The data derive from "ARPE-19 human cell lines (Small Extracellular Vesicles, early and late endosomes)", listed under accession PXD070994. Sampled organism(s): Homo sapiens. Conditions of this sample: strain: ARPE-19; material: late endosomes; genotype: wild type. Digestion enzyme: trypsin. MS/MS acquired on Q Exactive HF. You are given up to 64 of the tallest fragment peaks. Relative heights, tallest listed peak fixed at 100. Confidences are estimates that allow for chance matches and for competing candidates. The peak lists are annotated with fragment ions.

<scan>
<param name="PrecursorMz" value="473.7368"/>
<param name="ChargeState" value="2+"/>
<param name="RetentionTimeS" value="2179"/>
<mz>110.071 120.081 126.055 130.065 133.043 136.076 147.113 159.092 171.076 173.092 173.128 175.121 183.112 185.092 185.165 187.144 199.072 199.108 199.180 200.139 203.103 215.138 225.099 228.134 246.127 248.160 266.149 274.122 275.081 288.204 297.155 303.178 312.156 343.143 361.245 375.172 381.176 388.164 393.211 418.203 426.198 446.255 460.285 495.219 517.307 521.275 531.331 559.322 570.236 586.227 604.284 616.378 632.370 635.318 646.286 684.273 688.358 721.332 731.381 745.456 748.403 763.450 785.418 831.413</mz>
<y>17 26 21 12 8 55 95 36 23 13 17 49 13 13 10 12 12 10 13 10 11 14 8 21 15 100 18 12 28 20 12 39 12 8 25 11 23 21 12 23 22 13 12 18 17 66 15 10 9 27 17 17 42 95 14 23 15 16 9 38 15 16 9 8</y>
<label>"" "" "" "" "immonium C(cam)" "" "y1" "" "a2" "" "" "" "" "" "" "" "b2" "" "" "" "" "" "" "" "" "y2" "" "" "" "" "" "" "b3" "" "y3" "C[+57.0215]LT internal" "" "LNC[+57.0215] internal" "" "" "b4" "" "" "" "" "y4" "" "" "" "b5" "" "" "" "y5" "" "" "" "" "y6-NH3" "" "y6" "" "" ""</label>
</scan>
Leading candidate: [-17.0265]-QSLNC[+57.0215]LTK, probability 0.99
Elemental formula: C39H67N11O14S | Calculated monoisotopic mass: 945.4590 Da | Backbone bonds with an ion: 6 of 7 | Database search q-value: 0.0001 | Protein: Glutathione S-transferase LANCL1 (LANCL1, O43813) | Residues: 94-101 | Organism: Homo sapiens | Neutral mass: 945.459 Da